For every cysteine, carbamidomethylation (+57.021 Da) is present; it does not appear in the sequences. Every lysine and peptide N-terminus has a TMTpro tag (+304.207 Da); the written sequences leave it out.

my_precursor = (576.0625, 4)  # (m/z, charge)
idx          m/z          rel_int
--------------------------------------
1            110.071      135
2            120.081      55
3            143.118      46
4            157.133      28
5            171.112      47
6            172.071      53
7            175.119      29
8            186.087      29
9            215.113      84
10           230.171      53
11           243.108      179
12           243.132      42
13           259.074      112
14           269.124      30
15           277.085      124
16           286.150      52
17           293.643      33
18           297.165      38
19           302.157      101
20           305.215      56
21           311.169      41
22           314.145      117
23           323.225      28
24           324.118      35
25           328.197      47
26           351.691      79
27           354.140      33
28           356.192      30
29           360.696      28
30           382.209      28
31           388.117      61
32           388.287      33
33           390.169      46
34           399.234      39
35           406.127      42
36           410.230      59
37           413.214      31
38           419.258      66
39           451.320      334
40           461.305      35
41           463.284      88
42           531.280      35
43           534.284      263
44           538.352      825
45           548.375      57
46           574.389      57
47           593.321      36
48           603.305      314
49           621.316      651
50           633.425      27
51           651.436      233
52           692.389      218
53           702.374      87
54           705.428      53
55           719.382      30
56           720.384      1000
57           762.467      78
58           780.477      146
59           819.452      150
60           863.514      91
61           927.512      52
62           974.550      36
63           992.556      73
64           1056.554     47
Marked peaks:
b4: 720.384
y2: 538.352
b3: 621.316
y1: 451.320
b3-H2O: 603.305
b2: 534.284
y3: 651.436
a4: 692.389
internal AGGG: 243.108
b5: 819.452
y4: 780.477
internal EM[Oxidation]: 277.085
internal EM[Oxidation]-H2O: 259.074
y5-CH4SO: 863.514
b4-H2O: 702.374
y4-H2O: 762.467
y6-CH4SO: 992.556
b1: 419.258
internal EM[Oxidation]E-H2O: 388.117
whole tag: 305.215
internal GGG: 172.071
y5: 927.512
y6: 1056.554
internal VA: 171.112
internal VA-CO: 143.118
internal IEM[Oxidation]: 390.169
internal EM[Oxidation]E: 406.127
internal IE: 243.132
a3: 593.321
internal AGG: 186.087
y3-H2O: 633.425
Leading candidate: NDSVVAGGGAIEM[Oxidation]ELSK
Confidence: 0.99
Mods: oxidation on M13; Calculated mass: 2300.2179 Da; Explained intensity: 77%; Cleavages seen: 11 of 16; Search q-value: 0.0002; From protein: T-complex protein 1 subunit eta (CCT7, Q99832); Location: 402-418; Precursor neutral mass: 2300.221 Da; Order not fixed by the main ion series: A6-I11

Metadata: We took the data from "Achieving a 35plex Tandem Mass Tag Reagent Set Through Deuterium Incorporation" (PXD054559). The sample was obtained from Homo sapiens. Recorded for this sample: material: cells. Proteins were proteolysed with trypsin. Fragmentation type: HCD.